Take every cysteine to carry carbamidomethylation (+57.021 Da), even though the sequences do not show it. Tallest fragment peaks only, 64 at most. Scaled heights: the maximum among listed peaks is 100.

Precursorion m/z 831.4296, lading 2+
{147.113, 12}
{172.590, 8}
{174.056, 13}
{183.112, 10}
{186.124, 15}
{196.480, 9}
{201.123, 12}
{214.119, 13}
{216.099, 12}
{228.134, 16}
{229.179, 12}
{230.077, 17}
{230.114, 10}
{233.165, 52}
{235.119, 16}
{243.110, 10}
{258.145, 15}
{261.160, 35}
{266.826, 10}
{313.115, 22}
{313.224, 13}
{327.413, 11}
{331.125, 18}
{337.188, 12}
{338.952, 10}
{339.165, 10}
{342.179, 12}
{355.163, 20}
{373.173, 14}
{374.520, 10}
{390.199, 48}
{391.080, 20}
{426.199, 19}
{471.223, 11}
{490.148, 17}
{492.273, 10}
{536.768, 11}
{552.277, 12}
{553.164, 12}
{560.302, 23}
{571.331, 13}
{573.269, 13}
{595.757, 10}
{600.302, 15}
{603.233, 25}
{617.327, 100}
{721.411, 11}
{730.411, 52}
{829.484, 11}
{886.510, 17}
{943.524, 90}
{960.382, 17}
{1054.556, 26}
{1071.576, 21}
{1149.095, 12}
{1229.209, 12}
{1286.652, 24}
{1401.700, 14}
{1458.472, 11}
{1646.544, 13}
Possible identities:
  FLDNTQGGVIGGINEK | 99%
Elemental formula: C72H116N20O25; Calculated mass: 1660.8420 Da; Bond coverage: 10 of 15; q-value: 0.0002; Protein: Acidic leucine-rich nuclear phosphoprotein 32-related protein 2 (T19H12.2, O01615); Organism: Caenorhabditis elegans; Cleavage: one end was not made by the enzyme; Residues the ladder does not order: F1-L2, D3-T5, G12-I13, N14-E15
Assigned peaks: [(617.327, "y6"), (943.524, "y10"), (233.165, "a2"), (730.411, "y7"), (390.199, "y3"), (261.160, "b2"), (1054.556, "y11-17"), (560.302, "y5"), (313.115, "int. DNT-18"), (1071.576, "y11"), (331.125, "int. DNT"), (886.510, "y9"), (230.077, "int. DN"), (228.134, "int. IN"), (600.302, "y6-17"), (258.145, "y2-18"), (1401.700, "y14"), (373.173, "y3-17"), (573.269, "b5-18"), (214.119, "int. GGV"), (147.113, "y1"), (342.179, "int. QGGV"), (216.099, "int. NT"), (829.484, "y8"), (243.110, "int. QGG"), (230.114, "int. TQ")]

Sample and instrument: Sample source (organism): Caenorhabditis elegans. Experimental condition: strain: syp-4::ha(ie29); gfp::cosa-1(meIs8); genotype: HA-tagged SYP-4, GFP-tagged COSA-1; material: meiotic nuclei from germline; time: young adult (48 hours after L1); medium: peptone-enriched nematode growth medium with E. coli OP50; treatment: bait: anti-HA antibody (SYP-4::HA); extract: anti-HA immunoprecipitation, in-gel digestion. Peptides were generated by digestion with chymotrypsin.